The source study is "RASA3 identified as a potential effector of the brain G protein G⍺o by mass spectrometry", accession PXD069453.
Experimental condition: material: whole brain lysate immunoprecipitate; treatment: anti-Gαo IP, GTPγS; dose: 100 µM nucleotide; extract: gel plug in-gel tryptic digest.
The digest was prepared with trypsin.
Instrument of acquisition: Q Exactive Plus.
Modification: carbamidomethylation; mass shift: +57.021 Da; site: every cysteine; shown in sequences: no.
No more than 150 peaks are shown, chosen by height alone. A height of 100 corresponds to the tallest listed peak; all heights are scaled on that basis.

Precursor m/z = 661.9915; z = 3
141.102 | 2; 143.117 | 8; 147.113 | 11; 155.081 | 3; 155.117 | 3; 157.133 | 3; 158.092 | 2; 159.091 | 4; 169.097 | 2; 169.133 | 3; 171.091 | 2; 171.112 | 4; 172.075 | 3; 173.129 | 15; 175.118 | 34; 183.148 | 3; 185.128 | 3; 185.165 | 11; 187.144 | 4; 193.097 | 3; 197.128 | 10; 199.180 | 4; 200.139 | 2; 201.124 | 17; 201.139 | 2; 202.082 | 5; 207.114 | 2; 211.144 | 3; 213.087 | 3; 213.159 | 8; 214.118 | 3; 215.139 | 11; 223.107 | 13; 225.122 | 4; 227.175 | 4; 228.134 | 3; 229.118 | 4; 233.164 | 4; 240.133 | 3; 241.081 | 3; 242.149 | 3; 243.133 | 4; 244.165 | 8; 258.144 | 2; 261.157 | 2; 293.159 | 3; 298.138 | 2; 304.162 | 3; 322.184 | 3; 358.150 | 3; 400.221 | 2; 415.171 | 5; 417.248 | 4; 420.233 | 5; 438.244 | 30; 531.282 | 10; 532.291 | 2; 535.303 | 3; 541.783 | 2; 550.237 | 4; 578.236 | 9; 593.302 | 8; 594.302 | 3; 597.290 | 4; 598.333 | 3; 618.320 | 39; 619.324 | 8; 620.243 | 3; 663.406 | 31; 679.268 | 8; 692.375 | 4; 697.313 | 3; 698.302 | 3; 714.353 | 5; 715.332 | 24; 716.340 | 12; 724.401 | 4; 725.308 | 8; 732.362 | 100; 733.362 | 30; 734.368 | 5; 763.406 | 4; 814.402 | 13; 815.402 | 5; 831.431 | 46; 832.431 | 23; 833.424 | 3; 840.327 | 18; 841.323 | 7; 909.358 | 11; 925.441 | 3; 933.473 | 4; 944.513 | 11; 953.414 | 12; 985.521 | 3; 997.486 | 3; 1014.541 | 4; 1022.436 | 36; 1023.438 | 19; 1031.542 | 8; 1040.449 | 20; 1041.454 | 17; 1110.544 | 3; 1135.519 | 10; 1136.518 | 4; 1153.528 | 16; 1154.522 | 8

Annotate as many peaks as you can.
- 175.12: y(1)
- 304.16: y(2)
- 417.25: y(3)
- 531.28: y(4)
- 618.32: y(5)
- 732.36: y(6)
- 831.43: y(7)
- 944.51: y(8)
- 1031.54: y(9)
- 415.17: b(4)
- 578.24: b(5)
- 725.31: b(6)
- 840.33: b(7)
- 953.41: b(8)
- 1040.45: b(9)
- 1153.53: b(10)
- 158.09: y(1)-NH3
- 400.22: y(3)-NH3
- 714.35: y(6)-H2O
- 715.33: y(6)-NH3
- 814.40: y(7)-NH3
- 1022.44: b(9)-H2O
- 1135.52: b(10)-H2O
- 193.10: a(2)
- 550.24: a(5)
- 173.13: internal-LS-CO
- 185.17: internal-LV-CO
- 200.14: internal-NL-CO
- 201.12: internal-LS
- 202.08: internal-NS
- 213.16: internal-LV
- 214.12: internal-VN
- 215.14: internal-LE-CO
- 225.12: internal-LE-H2O
- 228.13: internal-NL
- 229.12: internal-DL
- 243.13: internal-LE
- 358.15: internal-YGH
- 619.32: y(5) M+1
- 716.34: y(6)-NH3 M+1
- 733.36: y(6) M+1
- 734.37: y(6) M+2
- 815.40: y(7)-NH3 M+1
- 832.43: y(7) M+1
- 841.32: b(7) M+1
- 1023.44: b(9)-H2O M+1
- 1041.45: b(9) M+1
- 1136.52: b(10)-H2O M+1
- 1154.52: b(10) M+1

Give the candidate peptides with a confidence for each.
GYGHYFDLSLVNSNLER
Confidence: 0.99
Also possible: none found

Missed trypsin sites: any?
Zero.

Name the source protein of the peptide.
MAGUK p55 subfamily member 2 (Mpp2, Q9WV34), residues 511 to 527.

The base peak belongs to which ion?
m/z: 732.362 | Ion: y(6) | Description: the last 6 residues (NSNLER), charge 1+